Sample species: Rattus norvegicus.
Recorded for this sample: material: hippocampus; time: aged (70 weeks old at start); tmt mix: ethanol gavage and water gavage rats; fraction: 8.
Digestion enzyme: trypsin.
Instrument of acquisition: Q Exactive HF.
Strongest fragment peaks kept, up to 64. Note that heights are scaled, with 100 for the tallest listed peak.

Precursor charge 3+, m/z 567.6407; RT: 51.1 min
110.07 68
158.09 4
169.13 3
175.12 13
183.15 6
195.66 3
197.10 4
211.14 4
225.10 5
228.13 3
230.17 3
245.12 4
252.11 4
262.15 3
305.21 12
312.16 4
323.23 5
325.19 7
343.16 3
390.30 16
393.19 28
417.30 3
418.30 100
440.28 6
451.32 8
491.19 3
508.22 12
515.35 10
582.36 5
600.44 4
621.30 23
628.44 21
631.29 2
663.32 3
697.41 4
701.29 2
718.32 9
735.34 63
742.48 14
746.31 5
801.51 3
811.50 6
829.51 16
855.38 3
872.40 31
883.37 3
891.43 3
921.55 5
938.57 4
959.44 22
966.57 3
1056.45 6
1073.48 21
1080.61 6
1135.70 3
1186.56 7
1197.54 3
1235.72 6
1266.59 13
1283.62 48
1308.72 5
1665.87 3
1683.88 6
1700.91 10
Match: [TMTpro]-IPLNSHNLDMSR
P(correct): 99%
Modified residues: a TMTpro tag on the N-terminus
Precursor error: +0.1 ppm
Intensity explained: 89%
Cleavages seen: 11 of 11
Taxon: Rattus norvegicus
Precursor neutral mass: 1699.900 Da
Identified fragments: Imm-H (110.07), y1-17 (158.09), y1 (175.12), PL-28 internal (183.15), SH-28 internal (197.10), PL internal (211.14), SH internal (225.10), LN internal (228.13), y2-17 (245.12), HN internal (252.11), y2 (262.15), whole tag (305.21), PLN internal (325.19), NLD internal (343.16), a1 (390.30), y3 (393.19), b1 (418.30), y4-17 (491.19), y4 (508.22), b2 (515.35), a3 (600.44), y5 (621.30), b3 (628.44), PLNSHN internal (663.32), y6-17 (718.32), y6 (735.34), b4 (742.48), a5 (801.51), b5-18 (811.50), b5 (829.51), y7-17 (855.38), y7 (872.40), a6 (938.57), y8 (959.44), b6 (966.57), y9-17 (1056.45), y9 (1073.48), b7 (1080.61), y10 (1186.56), y11-17 (1266.59), y11 (1283.62), b9 (1308.72), parent (1700.91)